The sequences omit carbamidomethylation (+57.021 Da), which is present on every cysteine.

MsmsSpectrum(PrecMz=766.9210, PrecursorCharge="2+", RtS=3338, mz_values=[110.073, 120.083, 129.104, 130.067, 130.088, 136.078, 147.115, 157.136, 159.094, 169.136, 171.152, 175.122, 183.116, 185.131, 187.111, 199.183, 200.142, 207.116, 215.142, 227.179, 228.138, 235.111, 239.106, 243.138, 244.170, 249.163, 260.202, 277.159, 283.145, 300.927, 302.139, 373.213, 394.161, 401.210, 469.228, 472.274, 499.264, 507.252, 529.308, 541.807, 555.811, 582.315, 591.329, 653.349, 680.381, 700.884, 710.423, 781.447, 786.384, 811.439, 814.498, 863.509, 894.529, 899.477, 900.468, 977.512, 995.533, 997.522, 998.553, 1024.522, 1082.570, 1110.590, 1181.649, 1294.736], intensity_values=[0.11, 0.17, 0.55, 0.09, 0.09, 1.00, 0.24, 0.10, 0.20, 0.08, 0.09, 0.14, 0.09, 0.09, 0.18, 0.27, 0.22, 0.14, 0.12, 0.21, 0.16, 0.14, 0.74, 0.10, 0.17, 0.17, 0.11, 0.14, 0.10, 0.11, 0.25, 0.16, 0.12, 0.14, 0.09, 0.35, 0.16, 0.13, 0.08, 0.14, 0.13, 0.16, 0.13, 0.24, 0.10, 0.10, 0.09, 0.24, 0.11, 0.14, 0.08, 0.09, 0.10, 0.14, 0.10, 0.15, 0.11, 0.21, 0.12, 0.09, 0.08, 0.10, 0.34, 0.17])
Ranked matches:
  VSDVKPGQWLAIYG - 0.80
  VSDVKPGQWIAIYG - 0.15
The I/L forms fit the peaks equally well.
Peak identities, taking the likeliest candidate:
- imm. Y, 136.078
- imm. W, 159.094
- b2+, 187.111
- y2+, 239.106
- int PGQ, 283.145
- b3+, 302.139
- a4+, 373.213
- b4+, 401.210
- int PGQW, 469.228
- b9++, 499.264
- b5+, 529.308
- b10++, 555.811
- b11-H2O++, 582.315
- b11++, 591.329
- int PGQWLA, 653.349
- b8+, 811.439
- b9+, 997.522
- b11+, 1181.649
- b12+, 1294.736

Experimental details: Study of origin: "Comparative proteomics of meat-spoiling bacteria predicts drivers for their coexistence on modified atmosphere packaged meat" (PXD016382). Recorded for this sample: material: bacterial cells; medium: meat simulation medium; time: exponential growth phase. Protein digestion was performed with trypsin. Measured on Q Exactive HF-X (HCD).